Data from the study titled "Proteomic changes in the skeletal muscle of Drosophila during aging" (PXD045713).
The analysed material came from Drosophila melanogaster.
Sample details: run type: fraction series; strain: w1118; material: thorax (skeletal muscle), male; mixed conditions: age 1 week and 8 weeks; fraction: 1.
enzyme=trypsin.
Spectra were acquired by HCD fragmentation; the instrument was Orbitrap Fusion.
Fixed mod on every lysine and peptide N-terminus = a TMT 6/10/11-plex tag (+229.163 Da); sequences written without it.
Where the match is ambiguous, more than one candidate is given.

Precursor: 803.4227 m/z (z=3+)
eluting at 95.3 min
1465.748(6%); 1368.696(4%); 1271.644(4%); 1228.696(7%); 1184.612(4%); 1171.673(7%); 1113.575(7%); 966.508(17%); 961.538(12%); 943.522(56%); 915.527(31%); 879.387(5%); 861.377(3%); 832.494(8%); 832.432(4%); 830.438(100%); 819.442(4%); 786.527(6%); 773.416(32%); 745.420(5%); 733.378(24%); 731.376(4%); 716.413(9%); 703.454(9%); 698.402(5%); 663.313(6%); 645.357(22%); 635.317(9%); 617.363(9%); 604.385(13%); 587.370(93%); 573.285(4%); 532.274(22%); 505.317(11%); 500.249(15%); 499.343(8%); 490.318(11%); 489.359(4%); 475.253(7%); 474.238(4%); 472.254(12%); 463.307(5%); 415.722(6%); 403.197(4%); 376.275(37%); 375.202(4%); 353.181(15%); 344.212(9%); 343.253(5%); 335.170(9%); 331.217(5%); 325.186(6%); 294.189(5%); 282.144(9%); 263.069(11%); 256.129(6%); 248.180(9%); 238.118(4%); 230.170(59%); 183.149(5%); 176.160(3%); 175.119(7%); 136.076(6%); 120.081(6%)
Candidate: NMGLQGIPPSAFYSEPNK 0.90
PTMs: only the fixed ones
Elemental formula: C103[13C]8H172N24[15N]2O31S
Monoisotopic mass: 2407.2612 Da
Precursor mass error: -6.2 ppm
Intensity explained: 76%
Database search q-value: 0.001
Precursor neutral mass: 2407.246 Da
Residues the ladder does not order: Y13-S14
Explained peaks: 120.081 imm F, 136.076 imm Y, 230.170 intact tag, 238.118 PSA-H2O internal, 256.129 PSA internal, 282.144 PPS internal, 294.189 y3²⁺, 344.212 b1, 353.181 PPSA internal, 376.275 y1, 403.197 PSAF internal, 475.253 b2, 490.318 y2, 500.249 PPSAF internal, 532.274 b3, 587.370 y3, 617.363 a4, 645.357 b4, 663.313 PPSAFY internal, 698.402 y4-H2O, 716.413 y4, 733.378 y11²⁺, 745.420 a5, 773.416 b5, 830.438 b6, 915.527 a7, 943.522 b7, 966.508 y6, 1113.575 y7, 1184.612 y8, 1271.644 y9, 1368.696 y10, 1465.748 y11